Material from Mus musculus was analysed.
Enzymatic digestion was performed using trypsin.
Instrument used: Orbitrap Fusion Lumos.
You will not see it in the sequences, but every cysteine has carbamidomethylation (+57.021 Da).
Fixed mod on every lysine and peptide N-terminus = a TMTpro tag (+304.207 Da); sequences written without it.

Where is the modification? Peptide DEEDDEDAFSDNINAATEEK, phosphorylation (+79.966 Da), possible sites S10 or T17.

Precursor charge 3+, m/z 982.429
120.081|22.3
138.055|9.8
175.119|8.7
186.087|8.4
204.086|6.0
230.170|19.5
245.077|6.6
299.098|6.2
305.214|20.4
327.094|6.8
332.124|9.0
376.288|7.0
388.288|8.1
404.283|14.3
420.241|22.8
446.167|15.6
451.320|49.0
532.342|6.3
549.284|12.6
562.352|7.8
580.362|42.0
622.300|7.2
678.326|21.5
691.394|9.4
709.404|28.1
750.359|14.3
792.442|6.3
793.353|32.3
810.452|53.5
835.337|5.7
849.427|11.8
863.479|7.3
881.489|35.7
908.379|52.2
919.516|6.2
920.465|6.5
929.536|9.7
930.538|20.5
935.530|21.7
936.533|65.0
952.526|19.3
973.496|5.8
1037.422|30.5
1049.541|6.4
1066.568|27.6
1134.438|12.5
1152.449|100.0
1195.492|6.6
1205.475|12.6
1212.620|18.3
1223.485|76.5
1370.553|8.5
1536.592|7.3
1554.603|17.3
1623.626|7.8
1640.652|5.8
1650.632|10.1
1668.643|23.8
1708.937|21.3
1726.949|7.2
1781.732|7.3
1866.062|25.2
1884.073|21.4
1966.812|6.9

S10 is the modified position, so the peptide reads DEEDDEDAFS[Phospho]DNINAATEEK. ion(s): y4 at 810.452, y5 at 881.489 and y7 at 1066.568 | fits: S10 | does not fit: T17.

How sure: 0.99
What each peak is: [(1152.45, "b7"), (1223.49, "b8"), (810.45, "y4"), (908.38, "b5"), (451.32, "y1"), (580.36, "y2"), (881.49, "y5"), (793.35, "b4"), (1037.42, "b6"), (709.40, "y3"), (1066.57, "y7"), (1668.64, "b12-H3PO4"), (420.24, "b1"), (120.08, "Imm-F"), (678.33, "b3"), (305.21, "whole tag"), (952.53, "y6"), (1554.60, "b11-H3PO4"), (549.28, "b2"), (1205.48, "b8-H2O"), (1134.44, "b7-H2O"), (691.39, "y3-H2O"), (1370.55, "b9"), (186.09, "NA internal"), (562.35, "y2-H2O"), (1781.73, "b13-H3PO4"), (863.48, "y5-H2O"), (1966.81, "b15-H3PO4"), (1195.49, "a8"), (245.08, "ED internal"), (1049.54, "y7-NH3"), (792.44, "y4-H2O")]